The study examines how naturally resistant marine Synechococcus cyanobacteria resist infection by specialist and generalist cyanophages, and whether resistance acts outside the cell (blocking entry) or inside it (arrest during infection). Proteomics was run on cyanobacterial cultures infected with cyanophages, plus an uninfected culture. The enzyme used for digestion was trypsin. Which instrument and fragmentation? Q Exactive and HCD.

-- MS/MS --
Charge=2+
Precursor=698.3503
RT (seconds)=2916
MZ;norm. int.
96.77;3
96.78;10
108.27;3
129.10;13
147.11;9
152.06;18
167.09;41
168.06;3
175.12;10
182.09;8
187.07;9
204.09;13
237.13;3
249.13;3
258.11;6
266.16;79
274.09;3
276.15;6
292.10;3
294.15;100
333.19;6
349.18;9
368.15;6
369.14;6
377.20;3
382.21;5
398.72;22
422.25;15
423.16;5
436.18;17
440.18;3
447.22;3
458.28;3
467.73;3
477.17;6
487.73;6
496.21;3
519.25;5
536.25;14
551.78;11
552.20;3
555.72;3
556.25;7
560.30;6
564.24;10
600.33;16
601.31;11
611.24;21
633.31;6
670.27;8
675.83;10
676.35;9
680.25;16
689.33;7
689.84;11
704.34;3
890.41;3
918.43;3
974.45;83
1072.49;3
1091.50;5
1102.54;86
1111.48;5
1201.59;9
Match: H[Carbamidomethyl]VKPTQEGETGR
Match probability: 65%
Could also be: [Carbamidomethyl]-HVKPTQEGETGR (20%)
Too few site-determining ions to place the modification firmly.
Precursor neutral mass: 1394.686 Da
Fragment assignments, taking the likeliest candidate: a1 (167.09), y1 (175.12), int EG (187.07), int QE (258.11), a2 (266.16), b2 (294.15), y3 (333.19), b3 (422.25), y9++ (487.73), y5 (519.25), y10++ (551.78), y11++ (601.31), prec-NH3++ (689.84), y9 (974.45), y10 (1102.54)